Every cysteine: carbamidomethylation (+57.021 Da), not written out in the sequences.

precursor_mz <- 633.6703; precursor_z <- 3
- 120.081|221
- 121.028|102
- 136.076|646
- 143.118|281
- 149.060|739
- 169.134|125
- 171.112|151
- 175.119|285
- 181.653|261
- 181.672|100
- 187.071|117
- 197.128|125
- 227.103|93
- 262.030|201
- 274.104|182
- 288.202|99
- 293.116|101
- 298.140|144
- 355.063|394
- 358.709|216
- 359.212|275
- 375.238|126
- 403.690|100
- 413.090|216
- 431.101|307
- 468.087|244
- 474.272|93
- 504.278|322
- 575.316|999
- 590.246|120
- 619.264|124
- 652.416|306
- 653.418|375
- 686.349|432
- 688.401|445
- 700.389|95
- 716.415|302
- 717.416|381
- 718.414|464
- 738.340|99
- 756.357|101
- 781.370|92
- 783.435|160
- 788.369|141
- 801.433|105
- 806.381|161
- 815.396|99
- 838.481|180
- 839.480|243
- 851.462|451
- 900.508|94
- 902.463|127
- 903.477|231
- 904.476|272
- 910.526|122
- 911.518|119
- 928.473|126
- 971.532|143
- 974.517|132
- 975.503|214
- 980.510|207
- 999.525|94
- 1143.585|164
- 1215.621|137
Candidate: RADPFLTVALEPDAVER
Confidence: 90%
Monoisotopic mass: 1897.9898 Da; Precursor mass error: -0.4 ppm; Matched intensity: 14%; Bonds covered: 8 of 16; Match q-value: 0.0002; Protein match: Bifunctional lipase/adenylate cyclase LipJ (lipJ, O07732); Position in protein: 154-170; Organism: Mycobacterium tuberculosis; Precursor neutral mass: 1897.989 Da; Residues whose order the peaks leave open: R1-L6, P12-D13, A14-E16
Ion assignments: 120.08 [F immonium], 175.12 [y_1], 474.27 [y_4], 686.35 [y_6], 700.39 [b_6], 783.44 [b_7-H2O], 801.43 [b_7], 815.40 [y_7], 900.51 [b_8], 928.47 [y_8], 971.53 [b_9], 999.53 [y_9]
Probable second peptide in the scan: AVSSNPEAYEYLAESIR/3 at m/z 633.64, with 375.24 [y_3], 504.28 [y_4], 575.32 [y_5], 688.40 [y_6], 756.36 [b_8], 980.51 [y_8], 1143.59 [y_9]

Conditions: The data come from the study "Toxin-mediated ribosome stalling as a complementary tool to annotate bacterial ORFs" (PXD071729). The sample material stems from Mycobacterium tuberculosis H37Rv. Cleavage enzyme: trypsin. Mass spectrometer: Orbitrap Eclipse.